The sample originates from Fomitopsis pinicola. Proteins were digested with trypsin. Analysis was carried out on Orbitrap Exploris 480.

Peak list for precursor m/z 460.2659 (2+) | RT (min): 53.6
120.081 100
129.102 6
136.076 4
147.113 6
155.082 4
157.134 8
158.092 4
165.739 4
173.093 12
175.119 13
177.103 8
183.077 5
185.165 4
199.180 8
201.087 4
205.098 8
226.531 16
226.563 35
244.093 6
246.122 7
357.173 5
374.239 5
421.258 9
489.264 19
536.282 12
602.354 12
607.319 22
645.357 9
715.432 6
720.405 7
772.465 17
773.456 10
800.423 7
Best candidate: FGLIDQVK (prob. 0.99)
PTMs: none
Molecular formula: C43H70N10O12
Backbone bonds with an ion: 6 of 7
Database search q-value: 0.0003
Observed mass: 918.517 Da
Interpreted peaks: 120.08 is immonium F, 129.10 is y1-18, 147.11 is y1, 177.10 is a2, 205.10 is b2, 244.09 is internal-DQ, 374.24 is y3, 489.26 is y4, 602.35 is y5, 715.43 is y6, 772.47 is y7